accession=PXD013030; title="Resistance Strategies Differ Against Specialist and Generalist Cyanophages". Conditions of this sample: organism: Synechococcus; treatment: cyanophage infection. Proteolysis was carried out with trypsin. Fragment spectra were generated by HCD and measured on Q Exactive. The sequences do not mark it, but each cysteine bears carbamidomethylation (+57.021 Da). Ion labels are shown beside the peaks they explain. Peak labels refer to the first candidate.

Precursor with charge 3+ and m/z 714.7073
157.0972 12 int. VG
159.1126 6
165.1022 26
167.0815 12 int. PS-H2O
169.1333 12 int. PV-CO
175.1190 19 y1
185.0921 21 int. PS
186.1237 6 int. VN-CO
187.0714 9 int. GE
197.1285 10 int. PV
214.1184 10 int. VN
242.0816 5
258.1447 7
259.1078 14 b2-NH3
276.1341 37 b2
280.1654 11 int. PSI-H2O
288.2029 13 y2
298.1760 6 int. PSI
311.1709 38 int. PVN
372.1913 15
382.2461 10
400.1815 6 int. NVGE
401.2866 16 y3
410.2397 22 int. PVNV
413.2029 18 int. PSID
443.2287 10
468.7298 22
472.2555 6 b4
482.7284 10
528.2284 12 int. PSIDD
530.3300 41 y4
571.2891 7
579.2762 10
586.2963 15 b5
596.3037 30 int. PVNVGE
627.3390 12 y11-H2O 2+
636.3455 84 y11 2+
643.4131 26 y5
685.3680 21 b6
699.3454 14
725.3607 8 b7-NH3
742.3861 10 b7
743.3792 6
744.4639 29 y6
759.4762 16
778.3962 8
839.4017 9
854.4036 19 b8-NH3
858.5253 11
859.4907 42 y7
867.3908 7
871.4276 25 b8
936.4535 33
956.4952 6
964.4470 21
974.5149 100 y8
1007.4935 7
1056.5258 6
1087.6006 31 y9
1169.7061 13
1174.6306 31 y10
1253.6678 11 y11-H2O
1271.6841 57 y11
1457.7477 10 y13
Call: FQPVNVGEPSIDDTIEILR
Assignment confidence: 99%
Other candidates: none close
Formula: C95H152N24O32; Theoretical neutral mass: 2141.1004 Da; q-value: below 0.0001; Measured neutral mass: 2141.100 Da; Residues the ladder does not order: F1-Q2, P3-V4